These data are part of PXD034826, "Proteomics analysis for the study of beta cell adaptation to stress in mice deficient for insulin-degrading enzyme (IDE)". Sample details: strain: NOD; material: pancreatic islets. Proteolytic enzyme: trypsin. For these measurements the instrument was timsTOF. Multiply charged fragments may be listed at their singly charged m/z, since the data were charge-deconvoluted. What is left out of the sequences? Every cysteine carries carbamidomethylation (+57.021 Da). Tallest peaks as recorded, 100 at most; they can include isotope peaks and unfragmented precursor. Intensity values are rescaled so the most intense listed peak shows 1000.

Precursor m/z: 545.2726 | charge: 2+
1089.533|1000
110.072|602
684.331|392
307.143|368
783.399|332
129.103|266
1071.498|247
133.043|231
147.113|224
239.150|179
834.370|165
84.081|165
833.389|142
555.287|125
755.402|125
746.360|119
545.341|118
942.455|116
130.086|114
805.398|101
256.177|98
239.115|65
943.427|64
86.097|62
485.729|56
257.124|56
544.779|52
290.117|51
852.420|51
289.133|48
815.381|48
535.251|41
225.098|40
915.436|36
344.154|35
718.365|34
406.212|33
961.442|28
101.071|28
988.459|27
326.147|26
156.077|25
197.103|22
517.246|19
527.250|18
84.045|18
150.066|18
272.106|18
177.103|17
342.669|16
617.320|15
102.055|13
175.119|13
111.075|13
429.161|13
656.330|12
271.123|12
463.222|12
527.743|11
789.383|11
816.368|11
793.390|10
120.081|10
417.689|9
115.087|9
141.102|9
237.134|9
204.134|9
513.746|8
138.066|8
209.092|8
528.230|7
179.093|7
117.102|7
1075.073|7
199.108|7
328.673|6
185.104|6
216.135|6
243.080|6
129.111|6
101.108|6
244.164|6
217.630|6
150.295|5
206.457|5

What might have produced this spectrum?
VRPSDEVCK [very strong]

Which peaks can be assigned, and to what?
147.11 = y1; 307.14 = y2; 406.21 = y3; 535.25 = y4; 834.37 = y7; 417.69 = y7²⁺; 256.18 = b2; 555.29 = b5; 684.33 = b6; 342.67 = b6²⁺; 783.40 = b7; 943.43 = b8; 129.10 = y1-H2O; 130.09 = y1-NH3; 289.13 = y2-H2O; 290.12 = y2-NH3; 517.25 = y4-H2O; 239.15 = b2-NH3; 755.40 = a7; 915.44 = a8; 1089.53 = prec; 429.16 = int PSDE; 528.23 = int PSDEV; 84.05 = imm. E-H2O; 84.08 = imm. K-NH3; 101.11 = imm. K; 102.06 = imm. E; 133.04 = imm. C(cam)

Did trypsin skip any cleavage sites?
No site was missed.

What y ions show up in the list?
y1, y2, y3, y4 and y7.

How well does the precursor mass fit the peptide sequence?
m/z calculated: 545.2715. Resulting error: +2.0 ppm.

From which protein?
Cystathionine beta-synthase (Cbs, Q91WT9), residues 469 to 477.